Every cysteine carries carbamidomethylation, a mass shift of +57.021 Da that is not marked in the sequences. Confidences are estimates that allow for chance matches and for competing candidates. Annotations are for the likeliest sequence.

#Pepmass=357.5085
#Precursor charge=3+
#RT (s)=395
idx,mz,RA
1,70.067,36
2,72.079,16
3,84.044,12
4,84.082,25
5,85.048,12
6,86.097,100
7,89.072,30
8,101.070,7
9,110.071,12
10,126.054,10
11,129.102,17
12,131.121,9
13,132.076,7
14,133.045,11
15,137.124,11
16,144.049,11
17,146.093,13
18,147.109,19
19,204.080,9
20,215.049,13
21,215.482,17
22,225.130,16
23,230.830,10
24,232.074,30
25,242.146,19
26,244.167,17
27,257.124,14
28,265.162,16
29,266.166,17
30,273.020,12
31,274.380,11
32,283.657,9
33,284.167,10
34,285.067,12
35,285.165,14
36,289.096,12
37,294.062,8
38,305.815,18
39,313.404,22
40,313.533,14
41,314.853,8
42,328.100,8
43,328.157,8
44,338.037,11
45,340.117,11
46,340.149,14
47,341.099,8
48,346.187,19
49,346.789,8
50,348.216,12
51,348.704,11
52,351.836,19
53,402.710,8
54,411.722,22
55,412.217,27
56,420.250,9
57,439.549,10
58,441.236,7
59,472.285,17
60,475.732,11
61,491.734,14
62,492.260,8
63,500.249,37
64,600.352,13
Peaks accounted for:
- 284.167: y2
- 500.249: y7²⁺
- 232.074: b2
- 129.102: y1-H2O
- 283.657: y4-NH3²⁺
- 411.722: y6-NH3²⁺
- 491.734: y7-NH3²⁺
- 204.080: a2
- 351.836: p-NH3³⁺
- 84.044: immonium Q-NH3
- 84.082: immonium K-NH3
- 86.097: immonium L/I
- 101.070: immonium Q
- 110.071: immonium H
Peptide matches:
#1 ACQQWLHK (prob. 0.75)
Neutral mass: 1069.504 Da

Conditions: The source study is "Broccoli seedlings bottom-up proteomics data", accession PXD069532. Sample species: Brassica oleracea var. italica. Bottom-up proteomics of broccoli seedlings pre-treated with a biostimulant and then exposed to salt stress. Three replicates per treatment were analysed. Conditions of this sample: material: seedlings. Proteolytic enzyme: trypsin. MS2 spectra: HCD, acquired on 6550 iFunnel Q-TOF LC/MS.